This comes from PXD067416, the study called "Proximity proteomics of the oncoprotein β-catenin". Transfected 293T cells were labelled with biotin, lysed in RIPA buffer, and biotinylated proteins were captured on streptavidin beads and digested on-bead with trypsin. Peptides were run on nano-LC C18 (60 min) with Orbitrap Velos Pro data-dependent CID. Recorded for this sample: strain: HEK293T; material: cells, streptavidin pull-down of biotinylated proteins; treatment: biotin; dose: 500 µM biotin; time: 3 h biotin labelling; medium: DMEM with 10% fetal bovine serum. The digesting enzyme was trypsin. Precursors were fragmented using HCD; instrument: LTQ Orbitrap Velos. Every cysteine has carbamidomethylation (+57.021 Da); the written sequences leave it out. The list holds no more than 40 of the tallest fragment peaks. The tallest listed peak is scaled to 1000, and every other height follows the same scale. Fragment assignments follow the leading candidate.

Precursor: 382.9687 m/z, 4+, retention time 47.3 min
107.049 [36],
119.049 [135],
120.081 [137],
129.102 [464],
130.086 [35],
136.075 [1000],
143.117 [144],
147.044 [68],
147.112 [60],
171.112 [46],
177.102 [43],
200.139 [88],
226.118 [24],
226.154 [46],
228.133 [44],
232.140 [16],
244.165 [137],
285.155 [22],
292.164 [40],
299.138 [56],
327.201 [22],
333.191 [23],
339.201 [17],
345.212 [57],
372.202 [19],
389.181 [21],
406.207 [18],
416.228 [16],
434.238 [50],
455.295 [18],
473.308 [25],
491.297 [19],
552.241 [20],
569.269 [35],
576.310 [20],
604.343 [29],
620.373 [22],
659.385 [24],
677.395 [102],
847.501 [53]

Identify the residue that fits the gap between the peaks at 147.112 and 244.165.
Here the gap is 97.053, a match for proline (P) with its residue mass of 97.053.

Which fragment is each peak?
120.081 immonium F | 129.102 y_1-H2O | 130.086 y_1-NH3 | 136.075 immonium Y | 143.117 internal IG-CO | 147.112 y_1 | 171.112 internal IG | 200.139 internal NI-CO | 226.154 y_2-H2O | 228.133 internal NI | 244.165 y_2 | 285.155 internal NIG | 292.164 internal YK | 299.138 a_2 | 327.201 y_3-H2O | 333.191 internal GFK | 339.201 y_6²⁺ | 345.212 y_3 | 406.207 internal YKN | 434.238 internal GFKT | 455.295 y_4-H2O | 473.308 y_4 | 552.241 b_4-NH3 | 569.269 b_4 | 620.373 y_5 | 659.385 y_6-H2O | 677.395 y_6 | 847.501 y_8

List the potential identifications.
- YYKNIGLGFKTPK | 99%

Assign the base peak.
Ion immonium Y is the peak at m/z 136.075: the immonium ion of tyrosine.